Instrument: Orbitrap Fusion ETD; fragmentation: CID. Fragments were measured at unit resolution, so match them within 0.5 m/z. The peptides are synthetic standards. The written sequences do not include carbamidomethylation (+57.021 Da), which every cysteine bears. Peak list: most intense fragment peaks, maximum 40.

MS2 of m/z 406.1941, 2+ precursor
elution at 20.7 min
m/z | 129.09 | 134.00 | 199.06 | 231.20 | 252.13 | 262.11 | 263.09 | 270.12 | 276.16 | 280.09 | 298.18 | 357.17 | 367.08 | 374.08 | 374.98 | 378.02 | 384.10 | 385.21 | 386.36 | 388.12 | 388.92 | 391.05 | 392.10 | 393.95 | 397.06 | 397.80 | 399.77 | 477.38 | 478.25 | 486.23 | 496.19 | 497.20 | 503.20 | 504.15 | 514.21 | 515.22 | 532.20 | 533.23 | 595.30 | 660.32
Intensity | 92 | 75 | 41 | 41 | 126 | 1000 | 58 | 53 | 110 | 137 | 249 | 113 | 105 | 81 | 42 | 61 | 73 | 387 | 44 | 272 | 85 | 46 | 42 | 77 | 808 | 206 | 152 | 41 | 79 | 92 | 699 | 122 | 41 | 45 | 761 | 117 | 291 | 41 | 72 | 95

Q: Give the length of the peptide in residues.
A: 7 amino acid residues.

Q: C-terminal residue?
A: Aspartate (D).

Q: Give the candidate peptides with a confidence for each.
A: ESVSFKD [near certain, 99%]

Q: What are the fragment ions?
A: y1 at 134.00; b2-H2O at 199.06; y2 at 262.11; b3-H2O or y5++ at 298.18; b4-H2O at 385.21; b4-H2O 13C at 386.36; y3-H2O at 391.05; precursor-H2O++ at 397.06; y4-H2O at 478.25; y4 at 496.19; y4 13C at 497.20; b5-H2O at 532.20; b5-H2O 13C at 533.23; y5 at 595.30; b6-H2O at 660.32

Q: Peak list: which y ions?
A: y1, y2, y4 and y5.